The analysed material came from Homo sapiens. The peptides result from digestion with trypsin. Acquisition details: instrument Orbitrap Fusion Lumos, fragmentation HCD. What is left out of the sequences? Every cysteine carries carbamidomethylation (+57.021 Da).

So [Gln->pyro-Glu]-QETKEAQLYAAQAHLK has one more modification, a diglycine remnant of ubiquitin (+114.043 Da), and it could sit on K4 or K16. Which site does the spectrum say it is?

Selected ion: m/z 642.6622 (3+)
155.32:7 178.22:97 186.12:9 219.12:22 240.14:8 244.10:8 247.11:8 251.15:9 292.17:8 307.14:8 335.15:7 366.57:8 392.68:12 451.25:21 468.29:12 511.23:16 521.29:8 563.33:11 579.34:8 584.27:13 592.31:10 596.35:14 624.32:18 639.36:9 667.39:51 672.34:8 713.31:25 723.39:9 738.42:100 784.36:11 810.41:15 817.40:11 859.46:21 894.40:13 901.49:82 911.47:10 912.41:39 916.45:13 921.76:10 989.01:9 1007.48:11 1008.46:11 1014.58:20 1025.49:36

Answer: K4 ([Gln->pyro-Glu]-QETK[GG]EAQLYAAQAHLK). The modification must be on K4, not on K16, to fit y6+ at 667.39, y7+ at 738.42 and y8+ at 901.49.

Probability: 0.99
Matched peaks:
738.42	y7+
901.49	y8+
667.39	y6+
912.41	b7+
1025.49	b8+
713.31	b5+
451.25	y8++
1014.58	y9+
596.35	y5+
584.27	b4+
894.40	b7-H2O+
392.68	b6++
468.29	y4+
784.36	b6+
1008.46	b8-NH3+
1007.48	b8-H2O+
251.15	HL internal